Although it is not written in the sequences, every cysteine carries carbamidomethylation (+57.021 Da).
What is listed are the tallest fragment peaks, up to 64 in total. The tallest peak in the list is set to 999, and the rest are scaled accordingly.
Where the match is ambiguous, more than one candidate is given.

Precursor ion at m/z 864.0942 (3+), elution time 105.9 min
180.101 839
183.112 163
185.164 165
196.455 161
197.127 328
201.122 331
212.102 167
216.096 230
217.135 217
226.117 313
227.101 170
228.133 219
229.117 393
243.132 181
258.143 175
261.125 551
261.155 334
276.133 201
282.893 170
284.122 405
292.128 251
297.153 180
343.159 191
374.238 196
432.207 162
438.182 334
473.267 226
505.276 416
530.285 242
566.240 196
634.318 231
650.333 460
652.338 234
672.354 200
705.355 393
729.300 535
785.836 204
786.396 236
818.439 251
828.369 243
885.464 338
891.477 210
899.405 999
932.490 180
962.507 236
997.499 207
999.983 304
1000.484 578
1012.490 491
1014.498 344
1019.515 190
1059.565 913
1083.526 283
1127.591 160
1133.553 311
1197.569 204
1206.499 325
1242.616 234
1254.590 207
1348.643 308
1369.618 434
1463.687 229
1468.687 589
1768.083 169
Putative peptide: IKDSEVNVEIDSQNSNLAEMLNK, 0.99
Mods: none | Mass error: +0.6 ppm | Explained intensity: 27% | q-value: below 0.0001 | Protein's organism: Sparus aurata | Order not shown by the fragments: I1-V6, S12-Q13, N22-K23
Labelled peaks: y2+ 261.155; int EVN 343.159; y3+ 374.238; y4+ 505.276; y5+ 634.318; b6+ 672.354; y6+ 705.355; b7+ 786.396; y7+ 818.439; b8+ 885.464; y8+ 932.490; y18-H2O++ 1000.484; b9+ 1014.498; y9+ 1019.515; b10+ 1127.591; y10+ 1133.553; b11+ 1242.616; y12+ 1348.643; y13+ 1463.687

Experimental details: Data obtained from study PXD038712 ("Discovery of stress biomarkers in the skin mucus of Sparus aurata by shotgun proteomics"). The material is from Sparus aurata. The sample: material: skin mucus; treatment: hypoxia. The peptides result from digestion with trypsin. Which instrument? Q Exactive.